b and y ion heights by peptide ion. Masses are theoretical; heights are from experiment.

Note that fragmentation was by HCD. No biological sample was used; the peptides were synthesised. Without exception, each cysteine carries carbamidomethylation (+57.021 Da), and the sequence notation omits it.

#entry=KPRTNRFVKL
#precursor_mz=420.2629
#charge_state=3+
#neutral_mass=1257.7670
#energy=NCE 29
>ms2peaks
564.343(999) <b9++>
565.843(806) <y9++>
500.296(679) <b8++>
132.102(259) <y1+>
377.228(90) <b6++>
260.197(53) <y2+>
450.762(48) <b7++>
517.317(17) <y8++>

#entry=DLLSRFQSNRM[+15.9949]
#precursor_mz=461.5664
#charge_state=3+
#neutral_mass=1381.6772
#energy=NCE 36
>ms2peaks
577.790(999) <y9++>
521.248(631) <y8++>
229.118(298) <b2+>
523.229(54) <y4+>
166.053(38) <y1+>
477.732(36) <y7++>
798.356(19) <y6+>
342.202(12) <b3+>
436.197(12) <y3+>
651.288(12) <y5+>
634.332(8) <y10++>
474.251(7) <b8++>
585.336(7) <b5+>
322.154(6) <y2+>
429.234(4) <b4+>
399.682(3) <y6++>
732.404(2) <b6+>
947.495(2) <b8+>

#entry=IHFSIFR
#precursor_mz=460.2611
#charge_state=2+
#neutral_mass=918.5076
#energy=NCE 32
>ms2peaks
403.719(999) <y6++>
669.372(948) <y5+>
251.150(577) <b2+>
522.303(355) <y4+>
175.119(144) <y1+>
398.219(79) <b3+>
806.431(50) <y6+>
435.271(34) <y3+>
322.187(32) <y2+>
485.251(13) <b4+>
335.190(4) <y5++>
598.335(2) <b5+>

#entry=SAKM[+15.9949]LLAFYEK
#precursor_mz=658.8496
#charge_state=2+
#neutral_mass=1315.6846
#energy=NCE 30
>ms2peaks
579.815(999) <y9++>
1030.528(679) <y8+>
883.492(657) <y7+>
657.324(570) <y5+>
770.408(451) <y6+>
147.113(360) <y1+>
439.219(359) <y3+>
586.287(301) <y4+>
287.171(266) <b3+>
276.155(257) <y2+>
547.291(166) <b5+>
878.480(152) <b8+>
660.375(148) <b6+>
434.207(146) <b4+>
615.334(141) <y10++>
731.412(136) <b7+>
159.076(87) <b2+>
1158.623(85) <y9+>
1170.586(74) <b10+>
1041.544(70) <b9+>
439.744(14) <b8++>
521.276(14) <b9++>